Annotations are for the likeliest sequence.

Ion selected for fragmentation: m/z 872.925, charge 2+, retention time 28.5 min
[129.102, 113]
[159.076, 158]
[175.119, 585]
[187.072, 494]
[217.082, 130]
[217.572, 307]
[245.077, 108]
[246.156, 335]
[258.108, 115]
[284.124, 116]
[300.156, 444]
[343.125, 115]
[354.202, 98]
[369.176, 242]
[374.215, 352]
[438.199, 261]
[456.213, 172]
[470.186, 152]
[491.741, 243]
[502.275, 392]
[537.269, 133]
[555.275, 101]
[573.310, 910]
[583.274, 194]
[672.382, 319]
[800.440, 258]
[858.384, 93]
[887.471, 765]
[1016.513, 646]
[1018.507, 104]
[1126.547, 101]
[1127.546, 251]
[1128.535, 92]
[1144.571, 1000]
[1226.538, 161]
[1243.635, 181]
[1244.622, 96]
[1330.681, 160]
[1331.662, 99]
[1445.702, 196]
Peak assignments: y(1) +R (175.119), y(2) +A (246.156), y(3) +Q (374.215), y(4) +Q (502.275), y(5) +A (573.310), y(6) +V (672.382), y(7) +Q (800.440), y(8) +S (887.471), y(9) +E (1016.513), y(10) +Q (1144.571), y(11) +V (1243.635), y(12) +S (1330.681), y(13) +S(fo) (1445.702), b(2) +DA (187.072), b(3) +L (300.156), b(8) (858.384), y(10)-NH3 (1127.546), b(6)-H2O (583.274), a(2) (159.076), int. ES (217.082), int. QE (258.108)
Proposed peptide: DALS(fo)SVQESQVAQQAR (confidence 50%); alternatively DALSS(fo)VQESQVAQQAR (confidence 40%)
Source protein: Apolipoprotein C-III (APOC3, P02656) | Organism: Homo sapiens | Observed mass: 1743.835 Da

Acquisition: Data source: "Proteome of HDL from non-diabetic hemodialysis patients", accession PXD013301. Material from Homo sapiens was analysed. Digestion enzyme: trypsin. Analysis was carried out on Q Exactive.